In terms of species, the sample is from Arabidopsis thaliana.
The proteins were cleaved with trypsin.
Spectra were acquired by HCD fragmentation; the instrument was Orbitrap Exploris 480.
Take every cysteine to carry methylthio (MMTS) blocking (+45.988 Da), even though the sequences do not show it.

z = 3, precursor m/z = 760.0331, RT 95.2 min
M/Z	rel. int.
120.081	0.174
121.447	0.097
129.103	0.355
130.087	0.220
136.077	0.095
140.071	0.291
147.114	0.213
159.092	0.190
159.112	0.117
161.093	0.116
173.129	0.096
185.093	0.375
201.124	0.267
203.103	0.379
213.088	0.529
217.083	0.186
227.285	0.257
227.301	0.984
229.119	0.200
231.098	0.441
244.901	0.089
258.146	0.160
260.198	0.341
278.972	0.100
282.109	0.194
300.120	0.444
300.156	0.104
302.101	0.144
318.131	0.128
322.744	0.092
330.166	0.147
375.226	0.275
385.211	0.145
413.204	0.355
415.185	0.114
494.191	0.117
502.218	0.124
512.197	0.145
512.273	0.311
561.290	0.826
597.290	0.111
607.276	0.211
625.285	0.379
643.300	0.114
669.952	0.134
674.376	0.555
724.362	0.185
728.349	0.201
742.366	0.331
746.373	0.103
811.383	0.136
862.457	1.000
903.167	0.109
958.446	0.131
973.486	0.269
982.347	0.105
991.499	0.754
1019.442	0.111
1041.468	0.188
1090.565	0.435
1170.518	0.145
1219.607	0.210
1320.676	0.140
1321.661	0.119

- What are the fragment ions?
  y8+ 862.457, y5+ 561.290, y9+ 991.499, y6+ 674.376, b2-H2O+ 213.088, internal PDS 300.120, b2+ 231.098, y10+ 1090.565, a2+ 203.103, b6-H2O+ 625.285, y1-H2O+ 129.103, internal PDSL 413.204, y2+ 260.198, b7+ 742.366, internal PDSLV 512.273, y3+ 375.226, y9-H2O+ 973.486, internal SL 201.124, y1-NH3+ 130.087, y1+ 147.114, y11+ 1219.607, internal EV 229.119, internal PDS-H2O 282.109, internal SE 217.083, b7-H2O+ 724.362, internal SLG 258.146, internal TEV 330.166, b5-H2O+ 512.197, b11-H2O+ 1170.518, internal GED 302.101, b8-H2O+ 811.383, b9+ 958.446, internal SET 318.131, internal LGED 415.185, b6+ 643.300, a3+ 300.156, internal SL-CO 173.129

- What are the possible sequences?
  {"ETPDSLVSETEVETSLGEDIK": 0.99}

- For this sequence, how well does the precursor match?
  Theoretical m/z = 760.0322, thus error = +1.2 ppm.